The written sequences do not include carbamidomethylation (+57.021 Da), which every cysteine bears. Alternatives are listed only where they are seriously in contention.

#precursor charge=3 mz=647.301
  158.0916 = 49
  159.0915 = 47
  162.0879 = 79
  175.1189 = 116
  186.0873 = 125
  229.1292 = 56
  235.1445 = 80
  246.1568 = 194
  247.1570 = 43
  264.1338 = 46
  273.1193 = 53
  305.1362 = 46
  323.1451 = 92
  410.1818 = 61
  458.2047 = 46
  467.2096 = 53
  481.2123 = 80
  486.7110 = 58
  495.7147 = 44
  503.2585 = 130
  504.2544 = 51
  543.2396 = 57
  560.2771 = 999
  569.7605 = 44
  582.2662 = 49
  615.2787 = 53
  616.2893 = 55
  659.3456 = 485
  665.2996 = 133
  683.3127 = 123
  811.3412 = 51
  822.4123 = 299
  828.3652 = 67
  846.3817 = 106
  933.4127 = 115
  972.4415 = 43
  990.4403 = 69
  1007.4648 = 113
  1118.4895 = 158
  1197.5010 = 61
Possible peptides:
1) IESNKCSNGGACAPYRR (probable)
PTMs: only the fixed ones
Elemental formula: C77H126N28O27S2
Calculated mass: 1938.8789 Da
Explained intensity: 29%
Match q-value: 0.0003
Measured neutral mass: 1938.881 Da
Peaks accounted for:
  158.0916 = 49 = y1-NH3
  159.0915 = 47 = none
  162.0879 = 79 = none
  175.1189 = 116 = y1
  186.0873 = 125 = int. GGA
  229.1292 = 56 = none
  235.1445 = 80 = none
  246.1568 = 194 = none
  247.1570 = 43 = none
  264.1338 = 46 = none
  273.1193 = 53 = none
  305.1362 = 46 = none
  323.1451 = 92 = none
  410.1818 = 61 = b7 2+
  458.2047 = 46 = b8-H2O 2+
  467.2096 = 53 = b8 2+
  481.2123 = 80 = none
  486.7110 = 58 = b9-H2O 2+
  495.7147 = 44 = b9 2+
  503.2585 = 130 = none
  504.2544 = 51 = y9 2+
  543.2396 = 57 = none
  560.2771 = 999 = none
  569.7605 = 44 = none
  582.2662 = 49 = none
  615.2787 = 53 = none
  616.2893 = 55 = none
  659.3456 = 485 = none
  665.2996 = 133 = none
  683.3127 = 123 = none
  811.3412 = 51 = none
  822.4123 = 299 = y6
  828.3652 = 67 = none
  846.3817 = 106 = none
  933.4127 = 115 = b8
  972.4415 = 43 = none
  990.4403 = 69 = b9
  1007.4648 = 113 = y9
  1118.4895 = 158 = b11
  1197.5010 = 61 = none

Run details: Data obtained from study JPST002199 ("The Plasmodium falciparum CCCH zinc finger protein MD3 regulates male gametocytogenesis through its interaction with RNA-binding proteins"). The sample: organism: Plasmodium falciparum. Digestion of the proteins employed trypsin. Fragmentation mode: HCD.